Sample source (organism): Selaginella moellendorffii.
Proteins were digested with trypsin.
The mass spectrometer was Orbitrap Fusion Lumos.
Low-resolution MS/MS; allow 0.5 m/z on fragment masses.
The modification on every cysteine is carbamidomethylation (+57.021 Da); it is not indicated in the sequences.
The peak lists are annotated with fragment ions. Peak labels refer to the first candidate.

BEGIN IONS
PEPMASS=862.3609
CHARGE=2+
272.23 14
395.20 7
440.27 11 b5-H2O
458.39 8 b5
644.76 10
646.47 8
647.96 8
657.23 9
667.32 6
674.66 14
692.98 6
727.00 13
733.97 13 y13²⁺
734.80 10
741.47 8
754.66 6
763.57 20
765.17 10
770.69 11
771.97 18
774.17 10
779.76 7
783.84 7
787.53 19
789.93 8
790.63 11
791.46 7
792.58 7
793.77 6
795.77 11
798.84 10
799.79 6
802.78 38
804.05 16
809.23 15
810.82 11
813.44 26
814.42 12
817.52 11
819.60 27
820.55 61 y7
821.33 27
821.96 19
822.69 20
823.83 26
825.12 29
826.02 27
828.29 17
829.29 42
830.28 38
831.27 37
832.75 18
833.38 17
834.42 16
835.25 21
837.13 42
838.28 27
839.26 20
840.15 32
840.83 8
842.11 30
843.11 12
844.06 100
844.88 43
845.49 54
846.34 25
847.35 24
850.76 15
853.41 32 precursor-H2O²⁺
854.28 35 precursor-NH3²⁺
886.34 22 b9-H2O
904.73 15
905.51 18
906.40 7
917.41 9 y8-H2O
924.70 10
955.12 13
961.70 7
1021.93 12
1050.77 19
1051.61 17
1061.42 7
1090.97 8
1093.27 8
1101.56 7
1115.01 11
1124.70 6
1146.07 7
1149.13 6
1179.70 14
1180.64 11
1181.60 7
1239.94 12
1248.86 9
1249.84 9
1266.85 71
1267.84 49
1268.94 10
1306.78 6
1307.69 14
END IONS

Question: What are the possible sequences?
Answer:
* GAETVSEDDGPTM(+15.99)NER 0.99

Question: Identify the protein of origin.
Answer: Translation initiation factor IF-3 (SELMODRAFT_425482, D8R2N3), residues 87 to 102.

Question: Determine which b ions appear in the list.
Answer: b5.